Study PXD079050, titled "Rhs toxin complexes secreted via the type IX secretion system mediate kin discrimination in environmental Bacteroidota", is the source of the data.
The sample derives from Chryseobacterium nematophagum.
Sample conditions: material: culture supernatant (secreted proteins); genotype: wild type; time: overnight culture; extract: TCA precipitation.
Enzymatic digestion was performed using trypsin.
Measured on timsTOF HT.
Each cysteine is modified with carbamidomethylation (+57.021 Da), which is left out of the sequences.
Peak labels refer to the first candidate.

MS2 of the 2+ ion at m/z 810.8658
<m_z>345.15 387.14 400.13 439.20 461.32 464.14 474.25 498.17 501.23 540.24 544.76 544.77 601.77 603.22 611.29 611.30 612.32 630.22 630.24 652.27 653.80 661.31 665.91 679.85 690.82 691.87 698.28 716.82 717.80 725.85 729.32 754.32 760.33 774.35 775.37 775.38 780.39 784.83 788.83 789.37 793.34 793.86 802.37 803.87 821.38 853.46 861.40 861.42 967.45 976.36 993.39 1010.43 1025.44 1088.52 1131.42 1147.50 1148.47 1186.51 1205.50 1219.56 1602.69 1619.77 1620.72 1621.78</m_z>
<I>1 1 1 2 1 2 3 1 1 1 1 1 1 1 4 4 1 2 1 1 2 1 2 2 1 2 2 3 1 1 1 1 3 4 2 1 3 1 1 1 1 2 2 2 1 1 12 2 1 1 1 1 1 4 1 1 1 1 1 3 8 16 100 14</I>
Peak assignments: 474.25 = y5, 544.77 = y10^2, 601.77 = y11-17^2, 611.30 = y6, 630.22 = b6-17, 716.82 = y13-17^2, 760.33 = b7, 774.35 = y7, 861.40 = y8, 993.39 = b9-17, 1010.43 = b9, 1088.52 = y10, 1147.50 = b10, 1186.51 = b11-18, 1219.56 = y11, 1620.72 = prec
Interpretation: GNETMNLSYHGGANR
Match confidence: 90%
PTMs: none; Calculated mass: 1619.7111 Da; Error: +3.7 ppm; Matched intensity: 57%; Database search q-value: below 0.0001; Neutral mass: 1619.717 Da